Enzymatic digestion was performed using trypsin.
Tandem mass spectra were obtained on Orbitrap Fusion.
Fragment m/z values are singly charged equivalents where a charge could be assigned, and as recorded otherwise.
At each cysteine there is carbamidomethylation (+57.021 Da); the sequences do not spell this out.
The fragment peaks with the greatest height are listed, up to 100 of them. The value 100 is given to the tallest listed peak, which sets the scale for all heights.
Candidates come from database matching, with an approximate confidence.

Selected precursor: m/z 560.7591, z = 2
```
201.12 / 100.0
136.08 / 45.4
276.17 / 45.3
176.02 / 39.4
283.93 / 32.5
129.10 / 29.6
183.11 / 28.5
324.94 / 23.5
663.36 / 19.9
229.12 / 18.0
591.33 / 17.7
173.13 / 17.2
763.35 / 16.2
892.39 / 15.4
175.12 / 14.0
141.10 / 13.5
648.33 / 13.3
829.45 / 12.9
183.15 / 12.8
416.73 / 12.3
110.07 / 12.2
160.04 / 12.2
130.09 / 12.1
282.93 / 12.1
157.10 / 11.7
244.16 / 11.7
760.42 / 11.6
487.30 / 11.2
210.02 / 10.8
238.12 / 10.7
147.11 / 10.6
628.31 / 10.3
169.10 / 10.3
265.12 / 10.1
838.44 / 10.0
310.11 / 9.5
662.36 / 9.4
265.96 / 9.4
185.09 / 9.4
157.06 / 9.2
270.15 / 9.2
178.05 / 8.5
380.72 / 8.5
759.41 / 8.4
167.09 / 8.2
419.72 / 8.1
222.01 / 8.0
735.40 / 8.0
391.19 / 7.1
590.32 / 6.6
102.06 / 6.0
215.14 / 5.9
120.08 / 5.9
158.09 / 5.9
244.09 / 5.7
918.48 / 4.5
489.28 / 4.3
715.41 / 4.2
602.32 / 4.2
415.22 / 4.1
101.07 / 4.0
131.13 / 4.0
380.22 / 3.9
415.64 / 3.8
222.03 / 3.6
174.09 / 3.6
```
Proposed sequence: DLEDSAVDTR
Conf.: 98%
Mods: none; Calculated mass: 1119.5044 Da; Precursor error: -0.7 ppm; Intensity explained: 25%; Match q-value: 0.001; Neutral mass: 1119.504 Da; Order not shown by the fragments: D1-L2, S5-V7
Fragment ions: 175.12 is y_1; 276.17 is y_2; 391.19 is y_3; 648.33 is y_6; 763.35 is y_7; 229.12 is b_2; 158.09 is y_1-NH3; 201.12 is a_2; 102.06 is Imm-E